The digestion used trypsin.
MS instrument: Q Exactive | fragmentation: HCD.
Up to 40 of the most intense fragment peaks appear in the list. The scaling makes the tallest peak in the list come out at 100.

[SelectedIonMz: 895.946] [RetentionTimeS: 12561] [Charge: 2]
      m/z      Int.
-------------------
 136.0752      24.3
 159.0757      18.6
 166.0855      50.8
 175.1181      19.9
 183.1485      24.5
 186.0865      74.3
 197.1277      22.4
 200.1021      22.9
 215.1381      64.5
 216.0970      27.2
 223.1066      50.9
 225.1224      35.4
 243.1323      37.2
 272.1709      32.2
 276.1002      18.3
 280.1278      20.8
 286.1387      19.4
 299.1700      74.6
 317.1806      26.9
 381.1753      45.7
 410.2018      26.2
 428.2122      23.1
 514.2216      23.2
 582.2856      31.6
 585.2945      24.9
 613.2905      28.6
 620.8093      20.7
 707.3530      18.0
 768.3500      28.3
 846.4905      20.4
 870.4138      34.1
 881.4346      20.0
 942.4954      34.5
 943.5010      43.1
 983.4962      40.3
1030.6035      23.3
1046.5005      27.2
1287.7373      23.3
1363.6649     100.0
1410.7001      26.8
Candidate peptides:
- ELGQPIIMHDYITGGF	fairly high, 90%
Modified residues: none | Matched intensity: 47%
Marked peaks:
136.0752	imm(Y)
166.0855	y1
215.1381	a2
216.0970	TGG internal
223.1066	y2
225.1224	b2-H2O
243.1323	b2
280.1278	y3
299.1700	LGQ internal
381.1753	y4
410.2018	b4-H2O
428.2122	b4
707.3530	PIIMHD internal
1363.6649	y12
1410.7001	b12